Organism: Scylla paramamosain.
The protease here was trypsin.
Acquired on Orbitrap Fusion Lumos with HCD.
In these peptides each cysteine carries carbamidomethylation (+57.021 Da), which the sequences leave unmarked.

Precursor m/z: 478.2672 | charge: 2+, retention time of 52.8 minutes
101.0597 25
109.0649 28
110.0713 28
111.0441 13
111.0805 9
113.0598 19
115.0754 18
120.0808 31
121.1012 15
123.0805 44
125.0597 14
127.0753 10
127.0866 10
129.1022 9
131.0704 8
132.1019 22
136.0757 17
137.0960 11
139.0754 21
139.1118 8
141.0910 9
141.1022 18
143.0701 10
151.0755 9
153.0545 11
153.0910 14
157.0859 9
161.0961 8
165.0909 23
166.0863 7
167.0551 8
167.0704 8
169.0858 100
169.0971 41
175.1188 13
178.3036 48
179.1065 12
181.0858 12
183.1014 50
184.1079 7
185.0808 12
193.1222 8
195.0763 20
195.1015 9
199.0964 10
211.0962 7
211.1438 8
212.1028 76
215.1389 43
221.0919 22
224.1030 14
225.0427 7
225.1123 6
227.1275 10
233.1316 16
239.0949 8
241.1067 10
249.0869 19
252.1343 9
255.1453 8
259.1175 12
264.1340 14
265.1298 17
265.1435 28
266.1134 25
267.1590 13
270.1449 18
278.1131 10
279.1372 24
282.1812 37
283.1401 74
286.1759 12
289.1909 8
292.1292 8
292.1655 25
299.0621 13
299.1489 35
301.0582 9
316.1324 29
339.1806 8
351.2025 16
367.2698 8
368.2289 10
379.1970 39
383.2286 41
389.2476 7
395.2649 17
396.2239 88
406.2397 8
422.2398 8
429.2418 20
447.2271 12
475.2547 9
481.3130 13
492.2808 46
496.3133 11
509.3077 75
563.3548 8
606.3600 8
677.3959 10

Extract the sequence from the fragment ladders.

The 2+ precursor ion, m/z 478.2672, has neutral mass 954.520 Da.

y ladder, read from the C-terminal end, beginning with water plus a proton (19.018):
y1 132.1019: +113.0841 = L/I
y2 279.1372: +147.0353 = M(+15.99)
y4 447.2271: +168.0899 = a gap that may be A + P (this step gives no order)
Remaining mass between the last y ion and MH+: 508.30 = an open gap

b series (read from the N-terminus; start 1.007, a proton):
b2 212.1028: +211.0955 = a gap that may be N + P (this step gives no order)
b3 283.1401: +71.0373 = A
b4 396.2239: +113.0838 = L/I
b5 509.3077: +113.0838 = L/I
b6 606.3600: +97.0523 = P
b7 677.3959: +71.0359 = A
Difference between MH+ less water and the last b ion: 260.12 = a gap that may be L/I + M(+15.99), or P + Y (this step gives no order)

That gives [211.0955 Da]ALLPAM(ox)L; these steps do not settle the rest. L = Leu or Ile.

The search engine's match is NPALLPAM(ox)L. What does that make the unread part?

211.0955 Da is NP, whose residues add up to 211.096.
Total: 954.521 Da calculated, 954.520 Da from the precursor.

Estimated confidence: 0.99
Peak identities:
  132.10 y_1
  184.11 a_2
  195.08 b_2-17
  212.10 b_2
  215.14 y_2-64
  255.15 a_3
  265.13 b_3-18
  266.11 b_3-17
  279.14 y_2
  282.18 int(PAL)
  283.14 b_3
  286.18 y_3-64
  316.13 int(PAM(ox))
  368.23 a_4
  379.20 b_4-17
  383.23 y_4-64
  395.26 int(PALL)
  396.22 b_4
  447.23 y_4
  481.31 a_5
  492.28 b_5-17
  496.31 y_5-64
  509.31 b_5
  563.35 int(PALLPA)
  606.36 b_6
  677.40 b_7